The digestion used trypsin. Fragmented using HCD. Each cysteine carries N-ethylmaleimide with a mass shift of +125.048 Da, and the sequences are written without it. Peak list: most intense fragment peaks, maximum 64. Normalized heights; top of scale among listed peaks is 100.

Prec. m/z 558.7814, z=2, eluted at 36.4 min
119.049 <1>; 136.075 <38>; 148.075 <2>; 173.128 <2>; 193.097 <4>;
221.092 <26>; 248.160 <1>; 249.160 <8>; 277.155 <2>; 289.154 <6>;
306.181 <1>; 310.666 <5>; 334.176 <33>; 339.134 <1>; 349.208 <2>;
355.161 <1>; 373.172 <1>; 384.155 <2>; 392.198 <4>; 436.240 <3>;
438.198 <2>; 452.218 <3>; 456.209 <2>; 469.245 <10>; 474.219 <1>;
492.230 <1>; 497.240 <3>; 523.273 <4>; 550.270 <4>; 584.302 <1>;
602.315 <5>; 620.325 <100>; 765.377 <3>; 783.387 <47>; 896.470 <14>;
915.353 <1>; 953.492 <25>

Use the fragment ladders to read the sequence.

Taking the precursor at m/z 558.7814 with its charge of 2+, we get a neutral mass of 1115.548 Da.

Here is the y series, read from the C-terminus and starting from water plus a proton (19.018):
y2 248.160: +229.142 = a gap (could be K + T, in either order)
y3 349.208: +101.048 = T
y4 436.240: +87.032 = S
y5 523.273: +87.033 = S
y6 620.325: +97.052 = P
y7 783.387: +163.062 = Y
y8 896.470: +113.083 = L/I
y9 953.492: +57.022 = G
Going from the last y ion to the whole peptide (MH+): 163.06 = Y

Series: b; read from: N-terminus; start: a proton (1.007):
b2 221.092: +220.085 = a gap (could be G + Y, in either order)
b3 334.176: +113.084 = L/I
b4 497.240: +163.064 = Y

So far the sequence reads YGLYPSST<gap 229.142>, with masses in place of the unread parts. Read L as L or I.

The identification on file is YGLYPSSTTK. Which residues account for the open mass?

Gap 229.142 -> TK (229.143)
The whole peptide comes to 1115.550 Da, against 1115.548 measured.

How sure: very strong, 99%
Peak annotations:
- y(2), 248.160
- y(3), 349.208
- y(4), 436.240
- y(5), 523.273
- y(6), 620.325
- y(6) 2+, 310.666
- y(7), 783.387
- y(7) 2+, 392.198
- y(8), 896.470
- y(9), 953.492
- b(2), 221.092
- b(3), 334.176
- b(4), 497.240
- y(6)-H2O, 602.315
- y(7)-H2O, 765.377
- a(2), 193.097
- a(3), 306.181
- a(4), 469.245
- p-NH3 2+, 550.270
- internal LY-CO, 249.160
- internal LY, 277.155
- internal PSST, 373.172
- internal PSSTT, 474.219
- imm. Y, 136.075